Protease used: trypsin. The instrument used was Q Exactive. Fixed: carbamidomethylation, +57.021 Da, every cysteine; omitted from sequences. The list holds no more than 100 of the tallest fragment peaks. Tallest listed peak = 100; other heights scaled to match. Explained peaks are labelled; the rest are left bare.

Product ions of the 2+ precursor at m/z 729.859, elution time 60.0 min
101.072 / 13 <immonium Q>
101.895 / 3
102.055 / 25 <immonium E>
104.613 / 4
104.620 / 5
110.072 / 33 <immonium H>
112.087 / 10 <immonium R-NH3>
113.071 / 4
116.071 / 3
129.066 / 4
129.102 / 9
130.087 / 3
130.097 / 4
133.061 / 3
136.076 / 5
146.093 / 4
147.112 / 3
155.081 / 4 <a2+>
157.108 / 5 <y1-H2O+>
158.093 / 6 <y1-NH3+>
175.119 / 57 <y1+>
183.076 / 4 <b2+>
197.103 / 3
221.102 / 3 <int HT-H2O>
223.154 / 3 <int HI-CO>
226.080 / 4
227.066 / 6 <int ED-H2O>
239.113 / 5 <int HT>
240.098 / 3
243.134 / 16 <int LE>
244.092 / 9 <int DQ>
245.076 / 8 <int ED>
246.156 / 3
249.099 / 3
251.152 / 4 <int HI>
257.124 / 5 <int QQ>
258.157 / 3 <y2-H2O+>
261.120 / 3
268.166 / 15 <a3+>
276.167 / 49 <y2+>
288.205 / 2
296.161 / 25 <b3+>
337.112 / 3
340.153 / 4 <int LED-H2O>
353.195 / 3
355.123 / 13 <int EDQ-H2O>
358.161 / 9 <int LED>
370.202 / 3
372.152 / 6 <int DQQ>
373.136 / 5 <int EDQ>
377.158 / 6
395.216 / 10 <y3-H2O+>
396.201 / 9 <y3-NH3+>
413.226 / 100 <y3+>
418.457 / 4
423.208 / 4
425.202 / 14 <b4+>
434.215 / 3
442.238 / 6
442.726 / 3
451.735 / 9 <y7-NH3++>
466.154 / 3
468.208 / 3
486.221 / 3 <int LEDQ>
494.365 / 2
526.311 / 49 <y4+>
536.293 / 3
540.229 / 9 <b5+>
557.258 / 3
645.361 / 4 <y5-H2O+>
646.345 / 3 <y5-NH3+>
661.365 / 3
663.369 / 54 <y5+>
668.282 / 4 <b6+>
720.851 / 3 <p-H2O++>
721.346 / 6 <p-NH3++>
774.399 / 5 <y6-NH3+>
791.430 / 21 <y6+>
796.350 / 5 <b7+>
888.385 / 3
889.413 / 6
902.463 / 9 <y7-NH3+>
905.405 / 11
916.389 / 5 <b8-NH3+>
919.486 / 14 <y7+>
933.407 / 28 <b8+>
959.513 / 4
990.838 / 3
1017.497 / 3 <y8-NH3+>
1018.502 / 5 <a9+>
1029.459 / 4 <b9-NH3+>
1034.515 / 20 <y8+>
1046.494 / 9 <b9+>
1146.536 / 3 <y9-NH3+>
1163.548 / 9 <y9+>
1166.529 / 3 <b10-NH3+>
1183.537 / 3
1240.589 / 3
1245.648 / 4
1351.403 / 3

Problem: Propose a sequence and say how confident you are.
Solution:
1. [-17.0265]-QALEDQQHIHTR | very strong

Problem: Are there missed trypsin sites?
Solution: No site was missed.

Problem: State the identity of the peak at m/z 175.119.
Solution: You are looking at y1+ at m/z 175.119, which corresponds to the last residue (R), charge 1+.

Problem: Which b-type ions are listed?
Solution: b2, b3, b4, b5, b6, b7, b8 and b9.